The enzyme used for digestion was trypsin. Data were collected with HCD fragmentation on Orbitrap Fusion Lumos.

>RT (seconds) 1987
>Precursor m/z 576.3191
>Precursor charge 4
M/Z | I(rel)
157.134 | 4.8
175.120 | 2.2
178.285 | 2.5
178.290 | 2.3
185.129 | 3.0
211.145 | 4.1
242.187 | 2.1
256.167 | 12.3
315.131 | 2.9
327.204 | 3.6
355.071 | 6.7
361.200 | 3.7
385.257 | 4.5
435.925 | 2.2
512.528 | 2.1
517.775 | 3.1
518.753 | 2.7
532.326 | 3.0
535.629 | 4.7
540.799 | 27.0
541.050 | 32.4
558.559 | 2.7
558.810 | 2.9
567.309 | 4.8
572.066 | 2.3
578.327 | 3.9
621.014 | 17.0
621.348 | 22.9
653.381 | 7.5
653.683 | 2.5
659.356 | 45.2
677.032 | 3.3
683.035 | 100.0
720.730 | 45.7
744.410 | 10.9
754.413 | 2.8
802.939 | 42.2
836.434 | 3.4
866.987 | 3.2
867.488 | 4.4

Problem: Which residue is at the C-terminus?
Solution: Arginine [R].

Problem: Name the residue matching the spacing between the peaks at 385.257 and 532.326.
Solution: It works out to 147.069, which fits phenylalanine (F) (residue mass 147.068).

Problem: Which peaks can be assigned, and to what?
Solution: y19^3+ 683.035, y20^3+ 720.730, y18^3+ 659.356, y14^2+ 802.939, y20^4+ iso1 541.050, y20^4+ 540.799, y17^3+ iso1 621.348, y17^3+ 621.014, b3 256.167, y21^3+ 744.410, y11^2+ 653.381, int(AI-CO) 157.134, y14^3+ 535.629, y3 385.257, y15^2+ iso1 867.488, int(PL) 211.145, y15^3+ 578.327, b4 327.204, b17^2+ 836.434, y15^2+ 866.987, y4 532.326, int(AI) 185.129, int(ADGA) 315.131, y21^4+ iso1 558.810, y13^2+ 754.413, y21^4+ 558.559, prec-NH3^4+ 572.066, y11^3+ 435.925, y1 175.120, y19^4+ 512.528

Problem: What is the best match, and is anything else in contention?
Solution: AAIADGAKPSDLNRPGHVFPLR
Certainty: almost certain
Alternatives: n/a